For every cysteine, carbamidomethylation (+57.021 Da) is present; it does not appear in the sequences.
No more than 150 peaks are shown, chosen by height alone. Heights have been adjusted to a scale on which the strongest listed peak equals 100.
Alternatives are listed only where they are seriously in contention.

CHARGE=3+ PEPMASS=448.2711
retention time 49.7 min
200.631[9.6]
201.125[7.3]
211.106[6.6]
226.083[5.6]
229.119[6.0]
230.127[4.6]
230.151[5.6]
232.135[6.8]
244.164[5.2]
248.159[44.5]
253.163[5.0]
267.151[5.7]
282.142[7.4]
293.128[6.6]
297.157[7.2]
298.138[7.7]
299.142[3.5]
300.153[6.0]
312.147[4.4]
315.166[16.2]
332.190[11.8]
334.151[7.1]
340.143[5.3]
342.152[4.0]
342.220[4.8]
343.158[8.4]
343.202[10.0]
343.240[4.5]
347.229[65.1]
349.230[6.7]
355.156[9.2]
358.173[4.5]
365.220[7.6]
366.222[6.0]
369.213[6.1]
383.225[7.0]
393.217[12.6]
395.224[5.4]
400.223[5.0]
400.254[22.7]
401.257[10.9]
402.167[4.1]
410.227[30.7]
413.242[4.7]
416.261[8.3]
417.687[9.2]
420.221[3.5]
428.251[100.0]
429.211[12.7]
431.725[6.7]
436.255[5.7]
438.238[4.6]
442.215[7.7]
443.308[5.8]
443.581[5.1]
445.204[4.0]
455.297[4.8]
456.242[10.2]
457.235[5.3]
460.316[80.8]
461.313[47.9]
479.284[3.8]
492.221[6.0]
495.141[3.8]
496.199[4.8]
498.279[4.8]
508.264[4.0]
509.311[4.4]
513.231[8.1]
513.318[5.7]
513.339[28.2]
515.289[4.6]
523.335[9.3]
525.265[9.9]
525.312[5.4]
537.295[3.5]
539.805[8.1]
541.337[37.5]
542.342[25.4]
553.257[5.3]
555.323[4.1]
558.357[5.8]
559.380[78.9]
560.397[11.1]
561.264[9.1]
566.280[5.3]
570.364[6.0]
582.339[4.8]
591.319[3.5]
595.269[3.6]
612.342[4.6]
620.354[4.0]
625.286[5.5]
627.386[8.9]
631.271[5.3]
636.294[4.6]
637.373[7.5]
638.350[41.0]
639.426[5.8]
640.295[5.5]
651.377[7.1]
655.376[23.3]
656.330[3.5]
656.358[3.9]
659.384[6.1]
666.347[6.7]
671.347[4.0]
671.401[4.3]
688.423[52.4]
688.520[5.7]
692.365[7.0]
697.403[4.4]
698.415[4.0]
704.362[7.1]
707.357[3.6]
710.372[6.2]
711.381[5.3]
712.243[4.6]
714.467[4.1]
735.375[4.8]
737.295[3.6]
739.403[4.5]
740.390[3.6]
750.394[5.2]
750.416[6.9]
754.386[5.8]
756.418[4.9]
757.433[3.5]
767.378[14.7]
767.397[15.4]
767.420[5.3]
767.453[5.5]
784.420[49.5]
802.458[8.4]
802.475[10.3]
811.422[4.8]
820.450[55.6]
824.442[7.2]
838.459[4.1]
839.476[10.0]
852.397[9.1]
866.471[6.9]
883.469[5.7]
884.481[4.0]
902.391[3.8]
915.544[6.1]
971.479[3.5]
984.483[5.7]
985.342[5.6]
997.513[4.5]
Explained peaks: 248.159 -> y(2) +TK, 347.229 -> y(3) +V, 460.316 -> y(4) +I, 559.380 -> y(5) +V, 688.423 -> y(6) +E, 802.475 -> y(7) +N, 915.544 -> y(8) +L, 315.166 -> b(3) +KGE, 428.251 -> b(4) +I, 541.337 -> b(5) +L, 655.376 -> b(6) +N, 784.420 -> b(7) +E, 230.151 -> y(2)-H2O, 671.401 -> y(6)-NH3, 297.157 -> b(3)-H2O, 298.138 -> b(3)-NH3, 637.373 -> b(6)-H2O, 638.350 -> b(6)-NH3, 767.397 -> b(7)-NH3, 866.471 -> b(8)-NH3, 539.805 -> b(10)-NH3++, 400.254 -> a(4), 513.339 -> a(5), 627.386 -> a(6), 201.125 -> int VT, 211.106 -> int EV-H2O, 229.119 -> int EV, 300.153 -> int GEI, 413.242 -> int GEIL, 456.242 -> int LNEV, 299.142 -> b(3)-NH3 iso1, 401.257 -> a(4) iso1, 542.342 -> b(5) iso1
Peptide candidates:
  KGEILNEVIVTK	0.99
Elemental formula: C60H107N15O19; Share of listed intensity explained: 50%; Bond coverage: 8 of 11; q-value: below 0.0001; Precursor neutral mass: 1341.791 Da; Order not fixed by the main ion series: K1-E3, T11-K12

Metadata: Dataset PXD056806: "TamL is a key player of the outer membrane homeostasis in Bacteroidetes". Sample organism: Flavobacterium johnsoniae. The sample: medium: CYE medium. The peptides come from proteins digested with trypsin. Mass spectrometer used: timsTOF Pro.